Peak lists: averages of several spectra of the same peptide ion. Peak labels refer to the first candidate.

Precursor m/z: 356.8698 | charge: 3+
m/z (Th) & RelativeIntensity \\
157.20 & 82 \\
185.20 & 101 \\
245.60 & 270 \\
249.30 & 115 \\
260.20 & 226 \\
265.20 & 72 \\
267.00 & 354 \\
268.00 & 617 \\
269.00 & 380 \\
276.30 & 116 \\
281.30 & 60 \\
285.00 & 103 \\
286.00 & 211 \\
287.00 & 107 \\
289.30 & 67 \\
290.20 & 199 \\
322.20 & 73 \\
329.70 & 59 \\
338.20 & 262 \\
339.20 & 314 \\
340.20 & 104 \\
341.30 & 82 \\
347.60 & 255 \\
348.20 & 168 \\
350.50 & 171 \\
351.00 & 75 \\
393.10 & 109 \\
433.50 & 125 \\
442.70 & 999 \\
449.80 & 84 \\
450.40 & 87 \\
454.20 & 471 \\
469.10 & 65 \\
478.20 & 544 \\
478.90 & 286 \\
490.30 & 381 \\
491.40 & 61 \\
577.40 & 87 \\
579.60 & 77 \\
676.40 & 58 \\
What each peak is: 157.20: a2 or y1-H2O, 185.20: b2, 245.60: y4++, 289.30: y5++, 290.20: b6++, 322.20: y2, 351.00: p-H2O+++, 393.10: y3 or b4, 442.70: y8++, 478.20: y9++, 490.30: y4, 491.40: y4 13C, 577.40: y5
Sequence: LAAHVSPAFR 0.99
Monoisotopic mass: 1067.5876 Da; Stretches of unproven order: A3-V5, P7-A8, F9-R10

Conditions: The sample comes from Schizosaccharomyces pombe. The technique used to fragment the peptides was CID. Fragments were measured at unit resolution, so match them within 0.5 m/z.